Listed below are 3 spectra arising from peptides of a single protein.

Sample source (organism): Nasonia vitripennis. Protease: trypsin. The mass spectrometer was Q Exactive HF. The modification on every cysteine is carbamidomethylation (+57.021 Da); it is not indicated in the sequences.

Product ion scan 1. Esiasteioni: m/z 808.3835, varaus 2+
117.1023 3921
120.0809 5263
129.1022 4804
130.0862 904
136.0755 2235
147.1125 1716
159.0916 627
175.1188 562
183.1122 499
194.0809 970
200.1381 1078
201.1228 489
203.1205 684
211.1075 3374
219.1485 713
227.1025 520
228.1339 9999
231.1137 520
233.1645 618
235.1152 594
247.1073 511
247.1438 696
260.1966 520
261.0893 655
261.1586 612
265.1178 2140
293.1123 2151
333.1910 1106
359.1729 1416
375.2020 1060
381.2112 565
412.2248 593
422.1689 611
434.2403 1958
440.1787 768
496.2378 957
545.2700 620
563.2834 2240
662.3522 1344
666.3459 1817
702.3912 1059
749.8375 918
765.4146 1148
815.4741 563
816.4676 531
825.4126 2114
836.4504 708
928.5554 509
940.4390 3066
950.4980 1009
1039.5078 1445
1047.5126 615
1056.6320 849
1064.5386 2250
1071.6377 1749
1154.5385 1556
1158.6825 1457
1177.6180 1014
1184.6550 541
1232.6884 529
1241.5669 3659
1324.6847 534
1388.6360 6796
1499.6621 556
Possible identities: {"VQFSDVDYVETWK": 0.99}
Fragment matches: imm. F (120.0809) | y1-H2O (129.1022) | y1-NH3 (130.0862) | imm. Y (136.0755) | y1 (147.1125) | imm. W (159.0916) | a2 (200.1381) | b2-NH3 (211.1075) | b2 (228.1339) | y2 (333.1910) | b3 (375.2020) | y3 (434.2403) | y4-H2O (545.2700) | y4 (563.2834) | y5 (662.3522) | y12-H2O 2+ (749.8375) | y6 (825.4126) | y7 (940.4390) | y8 (1039.5078) | y9 (1154.5385) | y10 (1241.5669) | y11 (1388.6360) | y12-NH3 (1499.6621)
Probably co-isolated: EYFINNAVAVDSFK (2+), giving b2 (293.1123) | y3 (381.2112) | b3 (440.1787) | y4 (496.2378) | y6 (666.3459) | y7 (765.4146) | y8 (836.4504) | y9 (950.4980) | y10 (1064.5386) | y11 (1177.6180) | y12 (1324.6847)

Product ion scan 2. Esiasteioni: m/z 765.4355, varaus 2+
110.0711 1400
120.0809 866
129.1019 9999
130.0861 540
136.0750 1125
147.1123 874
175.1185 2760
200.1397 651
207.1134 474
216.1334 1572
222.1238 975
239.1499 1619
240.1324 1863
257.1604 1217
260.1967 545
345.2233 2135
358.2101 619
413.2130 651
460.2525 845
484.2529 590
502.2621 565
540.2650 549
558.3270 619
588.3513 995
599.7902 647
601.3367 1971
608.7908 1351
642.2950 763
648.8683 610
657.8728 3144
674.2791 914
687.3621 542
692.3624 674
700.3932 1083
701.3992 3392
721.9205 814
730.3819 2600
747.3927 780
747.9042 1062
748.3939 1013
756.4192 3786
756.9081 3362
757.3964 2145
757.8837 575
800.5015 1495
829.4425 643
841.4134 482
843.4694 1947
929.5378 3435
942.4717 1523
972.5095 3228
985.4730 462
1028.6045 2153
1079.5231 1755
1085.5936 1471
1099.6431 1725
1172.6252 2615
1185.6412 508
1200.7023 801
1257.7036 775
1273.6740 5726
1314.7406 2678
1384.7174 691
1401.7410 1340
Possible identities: {"SKGGTAVEVIKDAVR": 0.99}
Fragment matches: y1 (175.1185) | b2 (216.1334) | y2-NH3 (257.1604) | y3 (345.2233) | b5-H2O (413.2130) | y4 (460.2525) | b6-H2O (484.2529) | b6 (502.2621) | y5 (588.3513) | b7 (601.3367) | y13-H2O 2+ (648.8683) | y13 2+ (657.8728) | y14 2+ (721.9205) | b8 (730.3819) | p-H2O 2+ (756.4192) | p-NH3 2+ (756.9081) | y7 (800.5015) | b9 (829.4425) | y8 (929.5378) | y9 (1028.6045) | y10 (1099.6431) | b12 (1185.6412) | y11 (1200.7023) | y12 (1257.7036) | y13 (1314.7406)
Probably co-isolated: KQTSIEIEQLNAR (2+), giving b3 (358.2101) | b5 (558.3270) | y7 (843.4694) | y8 (972.5095) | y9 (1085.5936) | y10 (1172.6252) | y11 (1273.6740) | y12 (1401.7410)

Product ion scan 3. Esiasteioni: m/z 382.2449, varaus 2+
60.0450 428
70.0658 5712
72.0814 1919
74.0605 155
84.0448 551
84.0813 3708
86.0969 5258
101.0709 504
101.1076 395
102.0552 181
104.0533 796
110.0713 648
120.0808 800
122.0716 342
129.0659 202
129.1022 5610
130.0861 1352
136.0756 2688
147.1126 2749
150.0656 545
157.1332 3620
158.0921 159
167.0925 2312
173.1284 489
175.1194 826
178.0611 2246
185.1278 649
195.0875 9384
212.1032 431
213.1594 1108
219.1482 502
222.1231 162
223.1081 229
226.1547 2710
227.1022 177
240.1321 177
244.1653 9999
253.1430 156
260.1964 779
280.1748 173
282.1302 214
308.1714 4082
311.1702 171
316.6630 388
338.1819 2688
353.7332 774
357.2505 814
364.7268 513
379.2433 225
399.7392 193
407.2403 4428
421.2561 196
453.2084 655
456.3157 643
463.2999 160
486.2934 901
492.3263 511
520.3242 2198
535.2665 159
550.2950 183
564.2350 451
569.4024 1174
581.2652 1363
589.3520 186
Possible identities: {"GHIVIPK": 0.99}
Fragment matches: imm. P (70.0658) | imm. V (72.0814) | imm. K-NH3 (84.0813) | imm. L/I (86.0969) | imm. K (101.1076) | imm. H (110.0713) | y1-H2O (129.1022) | y1-NH3 (130.0861) | y1 (147.1126) | a2 (167.0925) | b2 (195.0875) | IV internal (213.1594) | y2-H2O (226.1547) | y2 (244.1653) | a3 (280.1748) | b3 (308.1714) | y6 2+ (353.7332) | y3 (357.2505) | a4 (379.2433) | b4 (407.2403) | y4 (456.3157) | HIVI internal (463.2999) | a5 (492.3263) | b5 (520.3242) | y5 (569.4024)

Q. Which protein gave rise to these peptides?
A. NADP-dependent oxidoreductase domain-containing protein (A0A7M6W5M5).

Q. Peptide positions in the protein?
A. SKGGTAVEVIKDAVR (52-66), VQFSDVDYVETWK (160-172), GHIVIPK (284-290).

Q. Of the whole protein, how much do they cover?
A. Residues covered: 35; residues in the protein: 343; coverage: 10%.